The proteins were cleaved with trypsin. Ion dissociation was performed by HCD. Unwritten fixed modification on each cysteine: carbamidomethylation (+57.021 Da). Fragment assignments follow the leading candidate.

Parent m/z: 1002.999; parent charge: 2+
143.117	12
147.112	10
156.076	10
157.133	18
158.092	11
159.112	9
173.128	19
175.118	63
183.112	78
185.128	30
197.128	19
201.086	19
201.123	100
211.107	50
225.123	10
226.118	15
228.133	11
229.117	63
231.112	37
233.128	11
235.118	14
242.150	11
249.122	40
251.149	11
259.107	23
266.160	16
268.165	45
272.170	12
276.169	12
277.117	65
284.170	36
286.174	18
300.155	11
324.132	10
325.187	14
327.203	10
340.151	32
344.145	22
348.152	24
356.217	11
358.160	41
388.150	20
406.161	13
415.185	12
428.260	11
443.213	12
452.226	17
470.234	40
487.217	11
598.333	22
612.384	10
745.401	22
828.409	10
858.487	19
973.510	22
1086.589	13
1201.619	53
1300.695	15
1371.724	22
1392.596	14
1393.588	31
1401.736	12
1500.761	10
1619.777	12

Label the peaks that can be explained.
{"y1 +K": 147.112, "y2 +H": 284.170, "y4 +GE": 470.234, "y5 +K": 598.333, "y6 +F": 745.401, "y7 +I": 858.487, "y8 +D": 973.510, "y9 +I": 1086.589, "y10 +D": 1201.619, "y11 +V": 1300.695, "y12 +A": 1371.724, "y13 +E": 1500.761, "b2 +EV": 229.117, "b3 +E": 358.160, "y2-H2O": 266.160, "y4-H2O": 452.226, "b2-H2O": 211.107, "b3-H2O": 340.151, "b4-H2O": 487.217, "a2": 201.123, "int. EA": 201.086, "int. EF-CO": 249.122, "int. EF-H2O": 259.107, "int. FK": 276.169, "int. EF": 277.117, "int. EAV": 300.155, "int. GEH": 324.132, "int. DID": 344.145, "int. FEA": 348.152, "int. EFE-H2O": 388.150, "int. EFE": 406.161, "int. VDID": 443.213}

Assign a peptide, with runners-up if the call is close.
#1 EVEFEAVDIDIFKGEHK (0.99)